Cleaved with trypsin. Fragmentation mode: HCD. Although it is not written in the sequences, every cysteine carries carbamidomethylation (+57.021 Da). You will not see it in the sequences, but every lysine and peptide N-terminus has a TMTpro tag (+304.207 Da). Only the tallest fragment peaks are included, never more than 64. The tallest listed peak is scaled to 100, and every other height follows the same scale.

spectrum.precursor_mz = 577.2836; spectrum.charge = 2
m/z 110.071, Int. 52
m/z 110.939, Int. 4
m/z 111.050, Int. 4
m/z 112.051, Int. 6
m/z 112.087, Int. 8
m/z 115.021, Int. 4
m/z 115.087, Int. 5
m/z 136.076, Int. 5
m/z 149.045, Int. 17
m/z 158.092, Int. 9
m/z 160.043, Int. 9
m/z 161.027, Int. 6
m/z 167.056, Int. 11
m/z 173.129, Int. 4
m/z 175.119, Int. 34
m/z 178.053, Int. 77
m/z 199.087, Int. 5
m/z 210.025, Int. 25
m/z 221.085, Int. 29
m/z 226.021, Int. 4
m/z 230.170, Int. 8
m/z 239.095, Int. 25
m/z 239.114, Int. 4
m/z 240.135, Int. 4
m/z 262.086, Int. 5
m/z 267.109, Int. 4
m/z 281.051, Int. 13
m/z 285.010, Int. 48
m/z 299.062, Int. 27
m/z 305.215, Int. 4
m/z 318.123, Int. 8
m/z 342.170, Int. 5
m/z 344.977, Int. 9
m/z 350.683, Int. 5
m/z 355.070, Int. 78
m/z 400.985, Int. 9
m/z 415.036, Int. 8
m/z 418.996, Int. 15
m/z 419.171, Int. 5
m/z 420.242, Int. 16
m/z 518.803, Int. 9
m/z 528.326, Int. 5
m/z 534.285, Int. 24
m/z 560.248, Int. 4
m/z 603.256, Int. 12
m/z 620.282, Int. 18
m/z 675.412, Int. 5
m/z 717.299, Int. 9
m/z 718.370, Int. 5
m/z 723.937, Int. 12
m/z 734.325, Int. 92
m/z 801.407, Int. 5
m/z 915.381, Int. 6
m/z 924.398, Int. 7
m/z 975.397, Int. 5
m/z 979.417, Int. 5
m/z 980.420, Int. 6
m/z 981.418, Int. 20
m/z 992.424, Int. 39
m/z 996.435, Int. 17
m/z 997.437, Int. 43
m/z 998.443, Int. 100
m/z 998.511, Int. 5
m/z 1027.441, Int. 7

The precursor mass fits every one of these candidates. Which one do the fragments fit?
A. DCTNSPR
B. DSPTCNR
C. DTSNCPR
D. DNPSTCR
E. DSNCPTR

It's D: DNPSTCR. The b and y ion matches total 3 for A, 3 for B, 3 for C, 6 for D and 3 for E.

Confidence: 98%
Annotated peaks:
mz,ion
175.119,y1
620.282,y5
734.325,y6
420.242,b1
534.285,b2
718.370,b4
158.092,y1-NH3
318.123,y2-NH3
419.171,y3-NH3
603.256,y5-NH3
717.299,y6-NH3
801.407,b5-H2O
112.087,imm(R-NH3)
305.215,whole tag